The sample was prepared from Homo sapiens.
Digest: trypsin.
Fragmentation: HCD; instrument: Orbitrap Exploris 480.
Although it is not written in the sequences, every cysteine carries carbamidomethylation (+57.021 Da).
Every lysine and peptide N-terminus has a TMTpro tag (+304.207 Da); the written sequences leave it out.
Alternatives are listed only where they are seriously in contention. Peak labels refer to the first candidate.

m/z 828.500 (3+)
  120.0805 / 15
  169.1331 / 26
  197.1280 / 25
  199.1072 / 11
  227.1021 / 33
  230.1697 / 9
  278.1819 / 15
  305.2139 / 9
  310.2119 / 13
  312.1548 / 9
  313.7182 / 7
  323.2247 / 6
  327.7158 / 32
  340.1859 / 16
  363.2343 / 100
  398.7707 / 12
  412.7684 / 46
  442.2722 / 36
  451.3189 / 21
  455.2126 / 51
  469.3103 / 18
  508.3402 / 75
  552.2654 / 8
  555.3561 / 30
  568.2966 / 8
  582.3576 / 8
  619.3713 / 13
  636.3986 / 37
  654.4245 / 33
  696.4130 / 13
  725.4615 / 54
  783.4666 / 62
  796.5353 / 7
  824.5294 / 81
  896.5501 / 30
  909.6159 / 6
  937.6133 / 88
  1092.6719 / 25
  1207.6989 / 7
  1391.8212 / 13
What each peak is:
* 451.32 = y1 +K
* 508.34 = y2 +G
* 636.40 = y3 +Q
* 783.47 = y4 +F
* 896.55 = y5 +L
* 1092.67 = y7 +PV
* 1207.70 = y8 +D
* 442.27 = b1 +H
* 555.36 = b2 +I
* 278.18 = b2^2
* 654.42 = b3 +V
* 327.72 = b3^2
* 725.46 = b4 +A
* 363.23 = b4^2
* 824.53 = b5 +V
* 412.77 = b5^2
* 937.61 = b6 +L
* 469.31 = b6^2
* 582.36 = b8^2 +PE
* 1391.82 = b10 +ID
* 696.41 = b10^2
* 619.37 = y3-NH3
* 796.54 = a5
* 909.62 = a6
* 169.13 = internal PV-CO
* 197.13 = internal PV
* 199.11 = internal PE-CO
* 227.10 = internal PE
* 310.21 = internal VLP
* 312.15 = internal DPV
* 340.19 = internal LPE
* 455.21 = internal PEID
* 552.27 = internal PEIDP
* 120.08 = immonium F
* 305.21 = whole tag
Hits: {"HIVAVLPEIDPVLFQGK": "99%"}
Modified residues: only the fixed ones
Elemental formula: C105[13C]14H193N23[15N]4O29
Bonds covered: 14 of 16
Protein match: N-acetyl-D-glucosamine kinase (NAGK, Q9UJ70)
Order taken from the database: P7-E8, P11-V12